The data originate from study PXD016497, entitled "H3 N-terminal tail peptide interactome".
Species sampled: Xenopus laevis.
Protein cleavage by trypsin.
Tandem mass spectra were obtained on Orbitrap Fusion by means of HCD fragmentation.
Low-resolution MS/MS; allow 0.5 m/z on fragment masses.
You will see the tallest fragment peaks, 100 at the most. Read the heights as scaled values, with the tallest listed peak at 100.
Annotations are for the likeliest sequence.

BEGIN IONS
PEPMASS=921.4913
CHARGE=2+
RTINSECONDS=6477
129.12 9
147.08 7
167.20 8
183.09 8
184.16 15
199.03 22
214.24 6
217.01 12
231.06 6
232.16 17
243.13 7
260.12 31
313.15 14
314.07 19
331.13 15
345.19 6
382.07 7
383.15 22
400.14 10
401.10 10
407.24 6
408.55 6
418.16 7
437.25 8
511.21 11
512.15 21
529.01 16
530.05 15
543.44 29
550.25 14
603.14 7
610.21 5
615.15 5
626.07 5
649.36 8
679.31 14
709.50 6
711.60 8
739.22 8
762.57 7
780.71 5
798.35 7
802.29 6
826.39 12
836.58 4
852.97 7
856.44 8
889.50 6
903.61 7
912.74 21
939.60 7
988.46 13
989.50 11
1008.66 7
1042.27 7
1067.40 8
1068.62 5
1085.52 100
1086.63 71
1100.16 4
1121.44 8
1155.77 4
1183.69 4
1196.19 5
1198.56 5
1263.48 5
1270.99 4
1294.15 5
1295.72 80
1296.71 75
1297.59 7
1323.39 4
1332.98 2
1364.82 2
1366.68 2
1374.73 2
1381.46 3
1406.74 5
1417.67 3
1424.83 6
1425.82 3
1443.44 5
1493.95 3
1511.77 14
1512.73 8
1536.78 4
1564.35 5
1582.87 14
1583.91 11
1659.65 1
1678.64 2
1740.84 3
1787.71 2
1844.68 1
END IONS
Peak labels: {"y1 +K": 147.08, "y2 +L": 260.12, "y3 +F": 407.24, "y5 +LE": 649.36, "y6 +L": 762.57, "y8 +PE": 988.46, "y9 +P": 1085.52, "y9^2": 543.44, "y10 +L": 1198.56, "y11 +P": 1295.72, "y12 +E": 1424.83, "y13 +S": 1511.77, "y14 +A": 1582.87, "b3 +QMA": 331.13, "b4 +S": 418.16, "y1-H2O": 129.12, "y12-H2O": 1406.74, "b3-H2O": 313.15, "b3-NH3": 314.07, "b4-H2O": 400.14, "b4-NH3": 401.10, "b6-H2O": 626.07, "b7-H2O": 739.22, "b13-H2O": 1417.67, "a2": 232.16, "a8": 826.39, "prec-H2O^2": 912.74, "y9 M+1": 1086.63, "y11 M+1": 1296.71, "y12 M+1": 1425.82, "y13 M+1": 1512.73, "y14 M+1": 1583.91}
Suggested sequence: QMASEPLPPELLEFLK
Assignment confidence: 99%
PTMs: none
Monoisotopic mass: 1840.9645 Da
Precursor mass error: +1.9 ppm
Species: Xenopus laevis
Observed mass: 1840.968 Da
Residues whose order the peaks leave open: Q1-M2, P9-E10, L12-E13